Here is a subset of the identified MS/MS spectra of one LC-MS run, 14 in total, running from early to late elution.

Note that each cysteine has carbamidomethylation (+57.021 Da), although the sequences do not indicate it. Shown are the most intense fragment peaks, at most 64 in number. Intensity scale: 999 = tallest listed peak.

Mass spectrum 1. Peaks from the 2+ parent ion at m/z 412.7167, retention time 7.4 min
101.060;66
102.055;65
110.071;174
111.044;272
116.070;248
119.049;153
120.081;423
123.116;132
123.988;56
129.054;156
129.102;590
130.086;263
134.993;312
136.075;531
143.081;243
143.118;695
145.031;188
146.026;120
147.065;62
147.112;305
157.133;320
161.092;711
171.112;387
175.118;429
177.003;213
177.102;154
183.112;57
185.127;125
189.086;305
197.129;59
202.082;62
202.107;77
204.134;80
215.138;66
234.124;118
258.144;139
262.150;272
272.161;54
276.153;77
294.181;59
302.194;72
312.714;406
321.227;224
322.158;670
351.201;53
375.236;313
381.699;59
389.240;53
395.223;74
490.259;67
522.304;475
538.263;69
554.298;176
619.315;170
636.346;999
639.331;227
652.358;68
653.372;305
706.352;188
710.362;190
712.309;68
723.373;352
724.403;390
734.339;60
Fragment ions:
175.118	y1+ +R
262.150	y2+ +S
375.236	y3+ +L
522.304	y4+ +F
636.346	y5+ +N
723.373	y6+ +S
189.086	b2+ +TS
619.315	y5-NH3+
706.352	y6-NH3+
161.092	a2+
120.081	imm F
Top hit: TSNFLSR
Match probability: 99%
Measured neutral mass: 823.419 Da

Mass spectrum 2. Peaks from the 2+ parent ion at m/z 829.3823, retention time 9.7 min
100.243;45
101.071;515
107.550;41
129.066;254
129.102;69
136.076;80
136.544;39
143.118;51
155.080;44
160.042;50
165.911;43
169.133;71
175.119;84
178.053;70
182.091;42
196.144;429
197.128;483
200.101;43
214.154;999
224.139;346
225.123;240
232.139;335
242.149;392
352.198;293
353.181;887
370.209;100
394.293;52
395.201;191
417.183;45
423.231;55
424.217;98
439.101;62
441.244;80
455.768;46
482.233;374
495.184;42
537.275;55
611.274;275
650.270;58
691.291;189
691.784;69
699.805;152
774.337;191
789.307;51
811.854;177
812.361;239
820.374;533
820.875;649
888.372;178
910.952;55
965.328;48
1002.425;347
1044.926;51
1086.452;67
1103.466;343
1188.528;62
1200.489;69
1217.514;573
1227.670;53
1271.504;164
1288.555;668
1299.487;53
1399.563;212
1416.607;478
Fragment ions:
175.119	y1+ +R
232.139	y2+ +G
395.201	y3+ +Y
482.233	y4+ +S
611.274	y5+ +E
774.337	y6+ +Y
888.372	y7+ +N
1002.425	y8+ +N
1103.466	y9+ +T
1217.514	y10+ +N
1288.555	y11+ +A
1416.607	y12+ +Q
242.149	b2+ +QI
370.209	b3+ +Q
441.244	b4+ +A
1086.452	y9-NH3+
1200.489	y10-NH3+
1399.563	y12-NH3+
699.805	y12-H2O++
224.139	b2-H2O+
225.123	b2-NH3+
352.198	b3-H2O+
353.181	b3-NH3+
423.231	b4-H2O+
424.217	b4-NH3+
537.275	b5-H2O+
101.071	a1+
214.154	a2+
820.374	precursor-H2O++
820.875	precursor-NH3++
200.101	internal-QA
136.076	imm Y
Top hit: QIQANTNNYESYGR
Match probability: 99%
Source protein: Uncharacterized protein (DDB_G0273247, Q557C7)
Protein's organism: Dictyostelium discoideum
Measured neutral mass: 1656.750 Da

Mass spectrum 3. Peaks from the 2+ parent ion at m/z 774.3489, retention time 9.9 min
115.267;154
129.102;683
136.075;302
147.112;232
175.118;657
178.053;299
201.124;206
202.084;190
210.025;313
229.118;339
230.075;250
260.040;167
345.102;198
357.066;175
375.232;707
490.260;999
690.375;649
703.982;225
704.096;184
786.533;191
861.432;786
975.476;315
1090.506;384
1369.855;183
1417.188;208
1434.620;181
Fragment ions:
175.118	y1+ +R
375.232	y3+ +SI
490.260	y4+ +D
690.375	y6+ +SI
861.432	y8+ +GN
975.476	y9+ +N
1090.506	y10+ +D
1434.620	y13+ +DND
229.118	b2+ +ID
201.124	a2+
230.075	internal-DN
345.102	internal-DND
Top hit: IDNDDNGNSIDSIR
Match probability: 99%
Source protein: E3 ubiquitin-protein ligase listerin (rnf160, Q555H8)
Protein's organism: Dictyostelium discoideum
Measured neutral mass: 1546.683 Da

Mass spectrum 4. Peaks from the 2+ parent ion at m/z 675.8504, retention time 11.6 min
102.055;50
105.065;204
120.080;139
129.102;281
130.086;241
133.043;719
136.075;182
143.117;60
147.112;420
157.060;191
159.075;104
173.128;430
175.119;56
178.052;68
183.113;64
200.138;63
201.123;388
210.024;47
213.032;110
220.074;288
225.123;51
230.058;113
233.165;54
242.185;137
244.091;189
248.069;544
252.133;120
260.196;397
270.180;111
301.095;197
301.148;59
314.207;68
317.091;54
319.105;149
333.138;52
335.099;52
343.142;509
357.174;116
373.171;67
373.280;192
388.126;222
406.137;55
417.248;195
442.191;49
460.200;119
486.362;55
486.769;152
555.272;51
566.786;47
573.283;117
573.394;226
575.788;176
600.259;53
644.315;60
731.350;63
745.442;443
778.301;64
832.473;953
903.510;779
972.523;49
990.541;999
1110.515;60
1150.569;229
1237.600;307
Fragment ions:
147.112	y1+ +K
260.196	y2+ +L
373.280	y3+ +I
486.362	y4+ +L
573.394	y5+ +S
745.442	y7+ +GD
832.473	y8+ +S
903.510	y9+ +A
990.541	y10+ +S
1150.569	y11+ +C
575.788	y11++
1237.600	y12+ +S
201.123	b2+ +IS
778.301	b8+
129.102	y1-H2O+
130.086	y1-NH3+
242.185	y2-H2O+
972.523	y10-H2O+
486.769	y10-H2O++
566.786	y11-H2O++
183.113	b2-H2O+
343.142	b3-H2O+
173.128	a2+
159.075	internal-SA
220.074	internal-SC-CO
230.058	internal-SC-H2O
248.069	internal-SC
301.095	internal-CSA-H2O
314.207	internal-SLI
317.091	internal-SCS-H2O
319.105	internal-CSA
335.099	internal-SCS
373.171	internal-GDSL
406.137	internal-SCSA
133.043	imm C(cam)
Top hit: ISCSASGDSLILK
Match probability: 99%
Source protein: DOCK family protein (zizB, Q54CA8)
Protein's organism: Dictyostelium discoideum
Measured neutral mass: 1349.686 Da

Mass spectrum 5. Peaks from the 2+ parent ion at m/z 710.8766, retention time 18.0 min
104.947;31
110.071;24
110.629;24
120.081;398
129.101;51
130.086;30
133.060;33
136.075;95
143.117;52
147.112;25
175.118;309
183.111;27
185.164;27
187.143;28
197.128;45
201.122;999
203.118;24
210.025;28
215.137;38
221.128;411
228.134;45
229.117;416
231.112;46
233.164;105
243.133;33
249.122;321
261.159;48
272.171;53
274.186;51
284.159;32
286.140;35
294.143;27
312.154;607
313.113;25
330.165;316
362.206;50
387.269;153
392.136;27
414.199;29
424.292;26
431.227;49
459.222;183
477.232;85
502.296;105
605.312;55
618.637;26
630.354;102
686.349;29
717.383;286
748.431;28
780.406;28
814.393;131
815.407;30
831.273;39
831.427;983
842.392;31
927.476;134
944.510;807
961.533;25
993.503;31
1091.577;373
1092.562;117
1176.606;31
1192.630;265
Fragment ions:
175.118	y1+ +R
274.186	y2+ +V
387.269	y3+ +L
502.296	y4+ +D
630.354	y5+ +Q
717.383	y6+ +S
831.427	y7+ +N
944.510	y8+ +L
1091.577	y9+ +F
1192.630	y10+ +T
229.117	b2+ +DI
330.165	b3+ +T
477.232	b4+ +F
927.476	y8-NH3+
312.154	b3-H2O+
459.222	b4-H2O+
686.349	b6-H2O+
201.122	a2+
187.143	internal-IT-CO
197.128	internal-IT-H2O
215.137	internal-IT
221.128	internal-TF-CO
228.134	internal-LN
231.112	internal-TF-H2O
233.164	internal-FL-CO
249.122	internal-TF
261.159	internal-FL
362.206	internal-ITF
120.081	imm F
Top hit: DITFLNSQDLVR
Match probability: 99%
Source protein: SH3 domain-containing protein (docA, Q54DS6)
Protein's organism: Dictyostelium discoideum
Measured neutral mass: 1419.739 Da

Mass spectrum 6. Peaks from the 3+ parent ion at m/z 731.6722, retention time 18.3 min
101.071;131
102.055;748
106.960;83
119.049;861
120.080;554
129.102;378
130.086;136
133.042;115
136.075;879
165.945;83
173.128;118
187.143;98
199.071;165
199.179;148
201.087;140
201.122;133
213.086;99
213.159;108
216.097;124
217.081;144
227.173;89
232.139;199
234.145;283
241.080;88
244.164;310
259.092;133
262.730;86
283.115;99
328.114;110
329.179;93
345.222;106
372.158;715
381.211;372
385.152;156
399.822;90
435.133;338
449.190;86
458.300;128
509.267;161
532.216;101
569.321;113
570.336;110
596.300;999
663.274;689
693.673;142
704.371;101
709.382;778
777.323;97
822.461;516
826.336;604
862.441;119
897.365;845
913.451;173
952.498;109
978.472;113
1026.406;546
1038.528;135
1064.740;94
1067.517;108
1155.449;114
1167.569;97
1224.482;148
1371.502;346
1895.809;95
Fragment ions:
234.145	y2+ +SK
381.211	y3+ +F
509.267	y4+ +Q
596.300	y5+ +S
709.382	y6+ +L
822.461	y7+ +I
1038.528	y9+ +SE
1167.569	y10+ +E
663.274	b5+
826.336	b6+ +Y
897.365	b7+ +A
449.190	b7++
1026.406	b8+ +E
1155.449	b9+ +E
1371.502	b11+ +SE
129.102	y1-H2O+
130.086	y1-NH3+
1224.482	b10-H2O+
173.128	internal-LS-CO
199.071	internal-ES-H2O
199.179	internal-IL-CO
201.087	internal-AE
201.122	internal-LS
216.097	internal-SQ
217.081	internal-ES
227.173	internal-IL
241.080	internal-EE-H2O
259.092	internal-EE
329.179	internal-LSQ
101.071	imm Q
102.055	imm E
120.080	imm F
136.075	imm Y
Top hit: RFDEDYAEESEILSQFSK
Match probability: 99%
Source protein: S5 DRBM domain-containing protein (DDB_G0293090, Q54CA5)
Protein's organism: Dictyostelium discoideum
Measured neutral mass: 2191.995 Da

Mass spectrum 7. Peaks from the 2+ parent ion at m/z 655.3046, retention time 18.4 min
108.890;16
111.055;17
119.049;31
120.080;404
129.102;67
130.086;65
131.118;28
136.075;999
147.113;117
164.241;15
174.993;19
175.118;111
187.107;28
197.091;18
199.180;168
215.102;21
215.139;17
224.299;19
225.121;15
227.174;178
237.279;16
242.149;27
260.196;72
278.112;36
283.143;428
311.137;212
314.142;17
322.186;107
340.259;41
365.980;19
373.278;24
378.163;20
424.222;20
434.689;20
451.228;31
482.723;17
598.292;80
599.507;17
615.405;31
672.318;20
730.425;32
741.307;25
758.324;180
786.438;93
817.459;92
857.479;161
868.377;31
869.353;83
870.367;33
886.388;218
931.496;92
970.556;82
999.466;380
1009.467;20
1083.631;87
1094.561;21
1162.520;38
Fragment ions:
175.118	y1+ +R
322.186	y2+ +F
451.228	y3+ +E
598.292	y4+ +F
758.324	y5+ +C
886.388	y6+ +Q
999.466	y7+ +L
1162.520	y8+ +Y
311.137	b2+ +FY
424.222	b3+ +L
868.377	y6-H2O+
869.353	y6-NH3+
434.689	y6-H2O++
283.143	a2+
242.149	internal-LQ
120.080	imm F
136.075	imm Y
Top hit: FYLQCFEFR
Match probability: 99%
Source protein: HEAT repeat-containing protein 1 homolog (heatr1, Q54ML4)
Protein's organism: Dictyostelium discoideum
Measured neutral mass: 1308.595 Da

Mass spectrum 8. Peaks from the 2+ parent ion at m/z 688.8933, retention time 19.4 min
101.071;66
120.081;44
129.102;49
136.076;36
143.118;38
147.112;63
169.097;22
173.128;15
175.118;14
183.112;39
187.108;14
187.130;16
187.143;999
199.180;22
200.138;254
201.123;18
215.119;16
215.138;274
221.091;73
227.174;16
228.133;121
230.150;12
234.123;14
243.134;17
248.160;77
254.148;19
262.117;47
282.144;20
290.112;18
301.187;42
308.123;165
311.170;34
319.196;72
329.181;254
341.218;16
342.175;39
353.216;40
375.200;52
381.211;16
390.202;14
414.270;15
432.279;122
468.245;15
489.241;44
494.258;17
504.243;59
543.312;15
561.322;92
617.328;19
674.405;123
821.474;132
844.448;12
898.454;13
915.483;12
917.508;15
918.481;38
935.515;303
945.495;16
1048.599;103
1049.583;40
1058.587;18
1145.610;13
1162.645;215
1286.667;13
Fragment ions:
147.112	y1+ +K
248.160	y2+ +T
319.196	y3+ +A
432.279	y4+ +L
561.322	y5+ +E
674.405	y6+ +I
821.474	y7+ +F
935.515	y8+ +N
1048.599	y9+ +I
1162.645	y10+ +N
215.138	b2+ +TL
329.181	b3+ +N
945.495	b8+
1058.587	b9+ +L
129.102	y1-H2O+
230.150	y2-H2O+
414.270	y4-H2O+
543.312	y5-H2O+
917.508	y8-H2O+
918.481	y8-NH3+
1145.610	y10-NH3+
311.170	b3-H2O+
187.143	a2+
301.187	a3+
200.138	internal-LN-CO
228.133	internal-LN
234.123	internal-NF-CO
243.134	internal-IE
262.117	internal-NF
341.218	internal-LNI
342.175	internal-NIN
375.200	internal-INF
390.202	internal-FIE
489.241	internal-NINF
504.243	internal-NFIE
120.081	imm F
Top hit: TLNINFIELATK
Match probability: 99%
Source protein: Multifunctional protein pyr1-3 (pyr1-3, P20054)
Protein's organism: Dictyostelium discoideum
Measured neutral mass: 1375.772 Da

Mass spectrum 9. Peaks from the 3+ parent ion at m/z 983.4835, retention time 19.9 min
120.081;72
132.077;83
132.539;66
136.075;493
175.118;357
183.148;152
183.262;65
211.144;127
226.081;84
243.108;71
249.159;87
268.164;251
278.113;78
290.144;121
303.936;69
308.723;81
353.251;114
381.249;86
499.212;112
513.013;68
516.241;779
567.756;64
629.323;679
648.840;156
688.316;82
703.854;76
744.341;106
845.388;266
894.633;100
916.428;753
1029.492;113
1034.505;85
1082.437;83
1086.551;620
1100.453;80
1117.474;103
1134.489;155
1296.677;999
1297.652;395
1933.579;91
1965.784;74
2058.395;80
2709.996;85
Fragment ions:
175.118	y1+ +R
290.144	y2+ +D
516.241	y4+ +PE
629.323	y5+ +I
744.341	y6+ +D
845.388	y7+ +T
916.428	y8+ +A
1086.551	y10+ +GI
1296.677	y12+ +PL
648.840	y12++
1134.489	b10+
499.212	y4-NH3+
703.854	y13-H2O++
1117.474	b10-NH3+
183.148	internal-PL-CO
211.144	internal-PL
243.108	internal-NQ
268.164	internal-PLG
278.113	internal-YN
381.249	internal-PLGI
120.081	imm F
136.075	imm Y
Top hit: LSSEFNNENVLYNQPLGIATDIPEDR
Match probability: 90%
Source protein: Probable UDP-glucose:glycoprotein glucosyltransferase A (ggtA, Q8T191)
Protein's organism: Dictyostelium discoideum
Measured neutral mass: 2947.429 Da

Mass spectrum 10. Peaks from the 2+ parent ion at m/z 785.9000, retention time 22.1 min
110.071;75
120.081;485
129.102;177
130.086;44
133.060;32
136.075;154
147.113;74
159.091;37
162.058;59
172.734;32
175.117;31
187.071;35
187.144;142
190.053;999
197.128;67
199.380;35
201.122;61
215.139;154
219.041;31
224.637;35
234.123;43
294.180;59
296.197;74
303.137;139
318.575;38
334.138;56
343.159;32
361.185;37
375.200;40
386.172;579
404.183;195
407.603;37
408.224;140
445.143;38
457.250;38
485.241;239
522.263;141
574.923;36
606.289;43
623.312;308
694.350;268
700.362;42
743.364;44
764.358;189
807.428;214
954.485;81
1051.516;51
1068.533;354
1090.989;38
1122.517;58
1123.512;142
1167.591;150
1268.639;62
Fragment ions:
147.113	y1+ +K
294.180	y2+ +F
408.224	y3+ +N
522.263	y4+ +N
623.312	y5+ +T
694.350	y6+ +A
807.428	y7+ +L
954.485	y8+ +F
1068.533	y9+ +N
1167.591	y10+ +V
1268.639	y11+ +T
190.053	b1+ +(+42.01)-M(+15.99)
303.137	b2+ +L
404.183	b3+ +T
764.358	b6+ +VNF
129.102	y1-H2O+
130.086	y1-NH3+
606.289	y5-NH3+
1051.516	y9-NH3+
386.172	b3-H2O+
485.241	b4-H2O+
700.362	b6-CH4SO+
162.058	a1+
187.144	internal-LT-CO
197.128	internal-LT-H2O
201.122	internal-TV
215.139	internal-LT
361.185	internal-VNF
375.200	internal-NFL
120.081	imm F
Top hit: (+42.01)-M(+15.99)LTVNFLATNNFK
Match probability: 99%
Source protein: Ubiquitin domain-containing protein (DDB_G0269462, Q55DZ2)
Protein's organism: Dictyostelium discoideum
Measured neutral mass: 1569.785 Da

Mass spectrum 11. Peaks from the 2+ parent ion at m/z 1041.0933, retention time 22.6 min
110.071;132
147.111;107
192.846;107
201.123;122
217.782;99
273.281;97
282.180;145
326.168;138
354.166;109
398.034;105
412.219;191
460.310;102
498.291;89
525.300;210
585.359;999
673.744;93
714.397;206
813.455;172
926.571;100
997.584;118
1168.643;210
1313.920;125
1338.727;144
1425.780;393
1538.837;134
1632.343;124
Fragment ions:
147.111	y1+ +K
585.359	y5+
714.397	y6+ +E
813.455	y7+ +V
997.584	y9+ +AI
1168.643	y11+ +GN
1338.727	y13+ +GL
1425.780	y14+ +S
1538.837	y15+ +L
201.123	b2+ +IS
282.180	b3-H2O+
525.300	b6-H2O+
326.168	internal-VEP
Top hit: ISVATALSGLGNAIVEPEVLK
Match probability: 90%
Source protein: eIF-2-alpha kinase activator GCN1 (gcn1, Q54WR2)
Protein's organism: Dictyostelium discoideum
Measured neutral mass: 2080.172 Da

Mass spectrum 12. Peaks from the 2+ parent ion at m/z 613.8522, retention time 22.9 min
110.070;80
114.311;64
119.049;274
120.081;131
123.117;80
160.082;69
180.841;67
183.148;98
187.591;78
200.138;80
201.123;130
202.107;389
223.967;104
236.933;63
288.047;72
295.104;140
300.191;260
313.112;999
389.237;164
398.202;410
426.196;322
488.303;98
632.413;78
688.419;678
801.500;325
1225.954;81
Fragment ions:
389.237	y3+ +LEK
488.303	y4+ +V
688.419	y6+ +SI
801.500	y7+ +I
313.112	b3+ +(-17.03)-QSN
426.196	b4+ +L
295.104	b3-H2O+
398.202	a4+
201.123	internal-IS
300.191	internal-SIV
Top hit: (-17.03)-QSNLISIVLEK
Match probability: 99%
Source protein: Uncharacterized protein (DDB_G0275305, Q553W1)
Protein's organism: Dictyostelium discoideum
Measured neutral mass: 1225.690 Da

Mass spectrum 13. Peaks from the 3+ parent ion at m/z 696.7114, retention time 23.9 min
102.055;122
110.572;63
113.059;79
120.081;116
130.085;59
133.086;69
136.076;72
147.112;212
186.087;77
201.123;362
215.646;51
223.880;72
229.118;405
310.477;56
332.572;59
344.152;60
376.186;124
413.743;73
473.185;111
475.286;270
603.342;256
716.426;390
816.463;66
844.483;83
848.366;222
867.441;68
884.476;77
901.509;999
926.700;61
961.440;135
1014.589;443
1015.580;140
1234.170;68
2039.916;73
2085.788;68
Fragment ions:
147.112	y1+ +K
475.286	y4+ +NTL
603.342	y5+ +Q
716.426	y6+ +I
844.483	y7+ +Q
901.509	y8+ +G
1014.589	y9+ +L
229.118	b2+ +VE
376.186	b3+ +F
848.366	b7+
961.440	b8+ +L
130.085	y1-NH3+
413.743	y7-H2O++
884.476	y8-NH3+
201.123	a2+
186.087	internal-GQ
344.152	internal-QNT
473.185	internal-IDDE
102.055	imm E
120.081	imm F
Top hit: VEFIDDELLLGQIQNTLK
Match probability: 99%
Source protein: Talin-A (talA, P0CE95)
Protein's organism: Dictyostelium discoideum
Measured neutral mass: 2087.112 Da

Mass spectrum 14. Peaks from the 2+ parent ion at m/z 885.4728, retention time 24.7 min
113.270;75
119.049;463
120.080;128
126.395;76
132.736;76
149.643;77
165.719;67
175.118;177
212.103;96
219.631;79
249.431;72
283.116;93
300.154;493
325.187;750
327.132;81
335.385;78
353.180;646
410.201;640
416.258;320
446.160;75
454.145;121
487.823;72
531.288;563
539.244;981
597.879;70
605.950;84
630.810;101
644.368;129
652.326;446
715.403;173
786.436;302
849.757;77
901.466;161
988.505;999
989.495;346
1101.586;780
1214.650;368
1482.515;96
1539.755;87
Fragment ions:
175.118	y1+ +R
416.258	y3+ +QI
531.288	y4+ +D
644.368	y5+ +I
715.403	y6+ +A
786.436	y7+ +A
901.466	y8+ +D
988.505	y9+ +S
1101.586	y10+ +L
1214.650	y11+ +I
353.180	b4-NH3+
410.201	b5-NH3+
539.244	b6-NH3+
652.326	b7-NH3+
300.154	internal-IGE
Top hit: QGAIGEILSDAAIDQIR
Match probability: 99%
Source protein: Talin-A (talA, P0CE95)
Protein's organism: Dictyostelium discoideum
Measured neutral mass: 1768.931 Da

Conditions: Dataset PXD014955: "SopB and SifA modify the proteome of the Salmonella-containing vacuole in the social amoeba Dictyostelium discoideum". The study's record names Dictyostelium discoideum and Salmonella enterica subsp. enterica serovar Typhimurium str. 14028S. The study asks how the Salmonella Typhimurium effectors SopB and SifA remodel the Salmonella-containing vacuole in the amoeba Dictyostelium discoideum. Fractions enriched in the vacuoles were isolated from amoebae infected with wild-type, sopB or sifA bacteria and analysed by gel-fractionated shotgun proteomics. The sample: fraction: gel slice 2. enzyme=trypsin. Mass spectrometer Q Exactive, fragmentation HCD.